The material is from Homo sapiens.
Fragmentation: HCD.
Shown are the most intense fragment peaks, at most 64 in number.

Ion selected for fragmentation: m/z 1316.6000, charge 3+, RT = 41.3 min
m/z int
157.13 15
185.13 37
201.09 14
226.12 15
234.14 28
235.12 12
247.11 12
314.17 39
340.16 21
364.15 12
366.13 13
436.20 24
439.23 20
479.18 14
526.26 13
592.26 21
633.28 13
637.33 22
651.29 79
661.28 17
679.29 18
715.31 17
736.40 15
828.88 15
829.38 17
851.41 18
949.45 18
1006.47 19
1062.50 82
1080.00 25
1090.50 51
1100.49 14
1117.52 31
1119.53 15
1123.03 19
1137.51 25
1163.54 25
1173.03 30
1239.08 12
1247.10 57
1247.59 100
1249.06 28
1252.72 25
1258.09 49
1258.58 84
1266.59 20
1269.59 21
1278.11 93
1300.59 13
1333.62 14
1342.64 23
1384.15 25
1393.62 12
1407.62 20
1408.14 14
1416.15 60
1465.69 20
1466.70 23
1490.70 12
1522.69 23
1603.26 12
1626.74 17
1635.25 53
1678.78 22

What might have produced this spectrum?
IAEYDSPQNVM[Oxidation]EPLADFNLQNNQHTPNTVSQSDSK - 0.99

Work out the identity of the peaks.
* 234.14 = y2
* 436.20 = y4
* 651.29 = y6
* 851.41 = y8
* 1062.50 = y10
* 1163.54 = y11
* 1300.59 = y12
* 828.88 = y15^2+
* 949.45 = y17^2+
* 1006.47 = y18^2+
* 1080.00 = y19^2+
* 1137.51 = y20^2+
* 1173.03 = y21^2+
* 1278.11 = y23^2+
* 1342.64 = y24^2+
* 1416.15 = y25^2+
* 1465.69 = y26^2+
* 1522.69 = y27^2+
* 1635.25 = y29^2+
* 1678.78 = y30^2+
* 185.13 = b2
* 314.17 = b3
* 592.26 = b5
* 679.29 = b6
* 1117.52 = b10
* 633.28 = y6-H2O
* 1269.59 = y23-NH3^2+
* 1333.62 = y24-H2O^2+
* 1384.15 = y25-CH4SO^2+
* 1407.62 = y25-NH3^2+
* 1490.70 = y27-CH4SO^2+
* 1603.26 = y29-CH4SO^2+
* 1626.74 = y29-NH3^2+
* 661.28 = b6-H2O
* 1100.49 = b10-NH3
* 157.13 = a2
* 201.09 = internal AE
* 226.12 = internal PQ
* 340.16 = internal PQN
* 364.15 = internal AEY
* 366.13 = internal YDS
* 439.23 = internal PQNV
* 479.18 = internal AEYD
* 715.31 = internal PQNVM[Oxidation]E
* 829.38 = y15^2+ M+1

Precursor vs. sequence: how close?
Error -3.4 ppm vs. calculated m/z 1316.6045.

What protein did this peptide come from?
tRNA (adenine(37)-N6)-methyltransferase (TRMO, Q9BU70), residues 160 to 194.

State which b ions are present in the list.
b2, b3, b5, b6 and b10.

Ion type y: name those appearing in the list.
y2, y4, y6, y8, y10, y11, y12, y15, y17, y18, y19, y20, y21, y23, y24, y25, y26, y27, y29 and y30.